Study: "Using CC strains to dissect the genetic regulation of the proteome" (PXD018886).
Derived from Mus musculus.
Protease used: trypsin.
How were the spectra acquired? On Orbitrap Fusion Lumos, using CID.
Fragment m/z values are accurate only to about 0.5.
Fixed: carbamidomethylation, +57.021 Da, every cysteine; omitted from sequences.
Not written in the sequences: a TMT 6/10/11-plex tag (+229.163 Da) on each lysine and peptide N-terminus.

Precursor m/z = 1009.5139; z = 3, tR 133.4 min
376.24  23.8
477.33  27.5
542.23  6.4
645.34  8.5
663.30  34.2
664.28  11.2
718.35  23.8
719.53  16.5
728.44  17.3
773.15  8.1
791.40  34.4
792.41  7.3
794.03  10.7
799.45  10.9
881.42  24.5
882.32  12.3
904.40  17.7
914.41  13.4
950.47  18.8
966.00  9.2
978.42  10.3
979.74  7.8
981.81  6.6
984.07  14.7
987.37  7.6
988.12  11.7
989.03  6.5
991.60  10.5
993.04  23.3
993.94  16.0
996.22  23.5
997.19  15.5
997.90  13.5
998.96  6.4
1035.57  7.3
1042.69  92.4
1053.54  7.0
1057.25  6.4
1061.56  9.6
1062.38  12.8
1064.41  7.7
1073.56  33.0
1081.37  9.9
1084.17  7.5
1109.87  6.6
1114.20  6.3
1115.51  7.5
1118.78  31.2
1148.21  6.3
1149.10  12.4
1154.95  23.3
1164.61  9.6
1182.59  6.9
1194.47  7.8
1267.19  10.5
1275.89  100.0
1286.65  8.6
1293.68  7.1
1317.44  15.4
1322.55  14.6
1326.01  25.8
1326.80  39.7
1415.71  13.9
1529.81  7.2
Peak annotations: 376.24 -> y1, 477.33 -> y2, 663.30 -> y3, 791.40 -> y4, 904.40 -> y5, 1035.57 -> y6, 1164.61 -> y7, 1293.68 -> y8, 993.04 -> y14(2+), 1057.25 -> y15(2+), 542.23 -> b3, 728.44 -> b5, 799.45 -> b6, 914.41 -> b7, 1042.69 -> b8, 1286.65 -> b10, 1415.71 -> b11, 1529.81 -> b12, 794.03 -> b13(2+), 1062.38 -> b17(2+), 1118.78 -> b18(2+), 1182.59 -> b19(2+), 1275.89 -> b20(2+), 645.34 -> y3-H2O, 984.07 -> y14-H2O(2+), 987.37 -> b16-H2O(2+), 664.28 -> y3 isotope, 792.41 -> y4 isotope
Match: QLASVADQPFENGFEEMIQWTK 0.99
Modifications: only the fixed ones | Molecular formula: C131[13C]8H210N30[15N]2O41S | Error: -2.1 ppm | Share of listed intensity explained: 54% | Cleavages seen: 17 of 21 | Taxon: Mus musculus